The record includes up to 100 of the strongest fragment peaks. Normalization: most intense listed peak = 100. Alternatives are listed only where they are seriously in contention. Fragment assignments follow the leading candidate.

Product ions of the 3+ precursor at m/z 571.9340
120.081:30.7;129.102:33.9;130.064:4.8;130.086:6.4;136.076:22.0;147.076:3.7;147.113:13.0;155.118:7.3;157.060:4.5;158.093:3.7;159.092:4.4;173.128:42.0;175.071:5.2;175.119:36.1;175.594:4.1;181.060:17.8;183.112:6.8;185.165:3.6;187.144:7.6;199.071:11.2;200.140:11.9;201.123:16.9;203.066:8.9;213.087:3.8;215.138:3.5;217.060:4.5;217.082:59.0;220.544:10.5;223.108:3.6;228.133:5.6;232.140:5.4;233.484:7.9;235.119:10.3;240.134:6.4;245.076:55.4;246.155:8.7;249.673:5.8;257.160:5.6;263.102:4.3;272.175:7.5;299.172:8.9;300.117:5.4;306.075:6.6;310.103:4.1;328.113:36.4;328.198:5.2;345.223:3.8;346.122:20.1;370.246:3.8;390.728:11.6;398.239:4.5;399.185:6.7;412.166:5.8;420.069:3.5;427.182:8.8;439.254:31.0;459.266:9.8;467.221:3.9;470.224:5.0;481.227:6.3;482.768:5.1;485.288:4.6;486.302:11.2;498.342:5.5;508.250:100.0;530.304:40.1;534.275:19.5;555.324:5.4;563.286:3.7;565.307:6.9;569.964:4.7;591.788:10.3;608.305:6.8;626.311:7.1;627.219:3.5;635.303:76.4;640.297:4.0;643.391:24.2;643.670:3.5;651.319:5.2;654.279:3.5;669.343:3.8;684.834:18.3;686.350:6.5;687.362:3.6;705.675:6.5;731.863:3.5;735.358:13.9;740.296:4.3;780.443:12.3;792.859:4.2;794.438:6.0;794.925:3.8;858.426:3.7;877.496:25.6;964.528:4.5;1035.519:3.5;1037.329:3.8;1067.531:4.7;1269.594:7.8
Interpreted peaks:
175.119,y(1) +R
232.140,y(2) +G
345.223,y(3) +I
459.266,y(4) +N
530.304,y(5) +A
643.391,y(6) +I
780.443,y(7) +H
390.728,y(7)++
877.496,y(8) +P
439.254,y(8)++
964.528,y(9) +S
482.768,y(9)++
1067.531,y(10) +C
534.275,y(10)++
591.788,y(11)++ +D
1269.594,y(12) +S
635.303,y(12)++
684.834,y(13)++ +V
735.358,y(14)++ +T
245.076,b(2) +DE
346.122,b(3) +T
158.093,y(1)-NH3
328.198,y(3)-NH3
328.113,b(3)-H2O
427.182,b(4)-H2O
217.082,a(2)
173.128,internal TV-CO
175.071,internal SD-CO
183.112,internal TV-H2O
200.140,internal NI-CO
201.123,internal TV
203.066,internal SD
228.133,internal NI
235.119,internal PH
299.172,internal IAN
306.075,internal SDC
Rank 1: DETVSDCSPHIANIGR
Reliability: secure
Molecular formula: C69H112N22O27S | Precursor error: +0.8 ppm | Bonds covered: 14 of 15 | Species: Homo sapiens | Order not shown by the fragments: D1-E2

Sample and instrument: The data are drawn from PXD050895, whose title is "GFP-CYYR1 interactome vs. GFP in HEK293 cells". Source species: Homo sapiens. Sample details: strain: HEK293; material: cell lysate; extract: GFP-Trap affinity pull-down. Protein cleavage by trypsin. Instrument: Q Exactive HF-X (fragmentation by HCD).